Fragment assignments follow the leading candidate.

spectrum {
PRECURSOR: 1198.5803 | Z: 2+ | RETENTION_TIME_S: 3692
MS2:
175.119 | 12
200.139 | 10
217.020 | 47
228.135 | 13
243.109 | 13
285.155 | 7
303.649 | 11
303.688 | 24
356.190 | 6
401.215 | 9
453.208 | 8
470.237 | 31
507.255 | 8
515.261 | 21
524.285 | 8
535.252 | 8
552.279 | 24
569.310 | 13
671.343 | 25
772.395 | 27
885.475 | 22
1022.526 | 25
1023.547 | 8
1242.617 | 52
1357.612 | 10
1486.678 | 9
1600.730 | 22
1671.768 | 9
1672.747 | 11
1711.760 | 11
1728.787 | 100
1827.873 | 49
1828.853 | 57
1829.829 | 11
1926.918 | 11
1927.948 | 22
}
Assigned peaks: 175.119 (y1), 401.215 (y3), 515.261 (y4), 671.343 (y6), 772.395 (y7), 885.475 (y8), 1022.526 (y9), 1242.617 (y11), 1486.678 (y13), 1600.730 (y14), 1671.768 (y15), 1728.787 (y16), 1827.873 (y17), 1926.918 (y18), 228.135 (b2), 285.155 (b3), 470.237 (b5), 569.310 (b6), 1711.760 (y16-17), 453.208 (b5-17), 552.279 (b6-17), 1357.612 (b14-17), 200.139 (a2), 243.109 (internal-GNA), 356.190 (internal-IGNA)
Top candidate: NIGNAVVGANEDGYHLTGVNPER
Estimated confidence: 0.99
Chemical formula: C101H158N32O36 | Error: -2.3 ppm | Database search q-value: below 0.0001 | From protein: Proline--tRNA ligase (proS, Q8DSJ9) | Position in protein: 390-412 | Order not shown by the fragments: N1-I2, N4-A5, E11-D12, G13-Y14, G18-V19, P21-E22

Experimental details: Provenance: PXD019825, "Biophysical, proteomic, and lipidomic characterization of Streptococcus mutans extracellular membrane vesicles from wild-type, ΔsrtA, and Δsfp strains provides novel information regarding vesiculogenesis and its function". The sample was sourced from Streptococcus mutans serotype C. Recorded for this sample: material: cytoplasmic membrane; medium: Terleckyj defined medium; genotype: wild type. enzyme=trypsin. MS instrument: Q Exactive HF.